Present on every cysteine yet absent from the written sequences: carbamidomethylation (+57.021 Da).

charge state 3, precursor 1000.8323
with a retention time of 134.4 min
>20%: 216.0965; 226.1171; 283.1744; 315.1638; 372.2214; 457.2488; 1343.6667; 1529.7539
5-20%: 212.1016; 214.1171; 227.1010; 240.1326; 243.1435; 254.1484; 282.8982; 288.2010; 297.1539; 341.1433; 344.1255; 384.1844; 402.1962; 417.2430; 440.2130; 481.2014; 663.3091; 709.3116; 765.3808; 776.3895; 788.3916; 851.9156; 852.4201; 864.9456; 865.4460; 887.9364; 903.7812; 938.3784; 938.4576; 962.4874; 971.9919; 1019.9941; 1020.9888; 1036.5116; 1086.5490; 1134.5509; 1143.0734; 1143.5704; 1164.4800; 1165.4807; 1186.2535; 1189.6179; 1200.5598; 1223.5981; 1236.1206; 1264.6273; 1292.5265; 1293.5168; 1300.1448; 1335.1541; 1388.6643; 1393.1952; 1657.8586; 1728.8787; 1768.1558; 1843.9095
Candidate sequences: {"SQVSAGSVNVEVDAKPQDNLSVIMDEIR": "near certain, 99%"}
Molecular formula: C125H210N36O47S | Theoretical neutral mass: 2999.4870 Da | Precursor error: -4.0 ppm | Cleavages seen: 18 of 27 | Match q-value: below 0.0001 | Protein match: Keratin 97 (LOC115578798, A0A671TRP5) | Measured neutral mass: 2999.475 Da
Assigned peaks:
- b2, 216.0965
- y13, 1529.7539
- b3, 315.1638
- y25 2+, 1343.6667
- internal-PQ, 226.1171
- y8, 962.4874
- y20 2+ 13C, 1143.5704
- y23 2+, 1264.6273
- b4-H2O, 384.1844
- y26 2+, 1393.1952
- y20-NH3 2+, 1134.5509
- y10, 1189.6179
- y2, 288.2010
- y24 2+, 1300.1448
- y20 2+, 1143.0734
- y5, 663.3091
- y3, 417.2430
- y15, 1728.8787
- y15 2+ 13C, 865.4460
- b4, 402.1962
- y22 2+, 1236.1206
- b20 2+, 1019.9941
- y13 2+, 765.3808
- y6, 776.3895
- y18 2+, 1036.5116
- y16, 1843.9095
- internal-VN, 214.1171
- y25-NH3 2+, 1335.1541
- y15 2+, 864.9456
- y14, 1657.8586
- b3-H2O, 297.1539
- internal-PQD, 341.1433
- y17 2+, 971.9919

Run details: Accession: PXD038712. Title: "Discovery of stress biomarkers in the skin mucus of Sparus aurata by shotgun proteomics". Species sampled: Sparus aurata. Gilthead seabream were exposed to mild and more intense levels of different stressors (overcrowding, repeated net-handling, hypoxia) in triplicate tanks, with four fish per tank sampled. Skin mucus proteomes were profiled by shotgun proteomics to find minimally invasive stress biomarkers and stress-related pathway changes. Protease: trypsin. The data come from Q Exactive.